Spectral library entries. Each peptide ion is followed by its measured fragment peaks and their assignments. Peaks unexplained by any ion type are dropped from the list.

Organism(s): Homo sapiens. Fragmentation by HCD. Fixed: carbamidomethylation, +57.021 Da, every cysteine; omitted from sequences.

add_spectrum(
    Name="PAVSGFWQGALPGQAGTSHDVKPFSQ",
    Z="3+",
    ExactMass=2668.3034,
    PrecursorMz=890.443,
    mz=[110.072,120.081,141.103,147.077,159.092,169.097,217.134,234.108,235.109,245.129,268.166,283.141,315.146,332.161,363.164,460.220,478.230,531.296,559.288,606.329,705.390,745.362,778.380,820.413,873.424,930.445,957.478,1001.494,1114.564,1202.579,1273.628,1555.746],
    rel_int=[71,228,320,77,269,768,202,334,82,72,279,345,100,120,89,129,1000,114,207,342,326,86,579,82,124,127,100,118,222,81,127,410],
    annotation=["immonium H","immonium F","a2","y1","immonium W","b2","PF-CO internal","y2","FS internal","PF internal","b3","PGQ internal","WQ internal","PFS internal","y3-H2O","y4-H2O","y4","a6","b6","y5","y6","b7","y15^2","y7","b8","b9","y8","b10","b11","y11","y12","y15"]
)
How sure: 99%

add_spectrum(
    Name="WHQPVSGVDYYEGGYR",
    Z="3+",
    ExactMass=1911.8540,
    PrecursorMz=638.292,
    mz=[110.072,129.103,136.076,145.061,157.098,158.093,159.092,169.134,175.120,197.129,226.119,244.131,251.103,265.119,266.127,279.099,293.114,299.141,321.158,324.146,325.189,327.133,359.155,395.204,435.198,452.226,555.278,563.259,581.269,648.325,727.312,744.334,774.369,792.383,907.397,1006.478,1022.426,1169.543],
    rel_int=[95,279,898,54,64,92,79,88,324,60,124,58,217,89,95,51,64,120,56,342,70,57,123,119,88,1000,51,131,825,123,68,689,61,163,252,128,279,60],
    annotation=["immonium H","GV-CO internal","immonium Y","SG internal","GV internal","y1-NH3","immonium W","PV-CO internal","y1","PV internal","QP internal","VSG internal","DY-CO internal","YE-CO internal","b4-H2O^2","DY internal","YE internal","YY-CO internal","y2-NH3","b2","QPV internal","YY internal","SGVD internal","y3","y4-NH3","y4","PVSGVD internal","y5-H2O","y5","b5","y6-NH3","y6","b7-H2O","b7","y7","b9","y8","b10"]
)
How sure: 98%

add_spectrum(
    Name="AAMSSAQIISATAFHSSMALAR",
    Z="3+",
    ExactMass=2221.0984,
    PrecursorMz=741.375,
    mz=[115.087,131.082,143.082,159.076,175.119,191.085,200.103,214.156,219.081,242.150,246.155,272.106,274.122,287.136,290.117,313.187,374.168,400.220,430.175,430.279,436.725,510.256,561.317,596.303,631.820,648.351,675.335,722.867,731.875,735.382,788.421,843.938,872.442,931.484,931.991,974.999,975.506,1019.511,1090.543,1191.593,1262.642,1331.664,1349.667,1462.745],
    rel_int=[268,68,236,112,181,137,285,124,320,128,62,65,125,150,58,174,166,126,60,129,133,65,115,161,108,366,488,69,523,864,264,207,1000,63,122,122,167,735,494,496,352,123,885,429],
    annotation=["a2","SA-CO internal","b2","SA internal","y1","MS-CO internal","AQ internal","QI-CO internal","MS internal","QI internal","y2","AMS-H2O internal","b3","SAQ internal","AMS internal","AQI internal","SSAQ internal","SAQI internal","b5-H2O","y4","y8^2","y9^2","y5","y11^2","y12^2","y6","y13^2","y14-H2O^2","y14^2","y7","y15^2","y16-NH3^2","y8","y18^2","y18^2+i","y19^2","y19^2+i","y9","y10","y11","y12","y13-H2O","y13","y14"]
)
How sure: 99%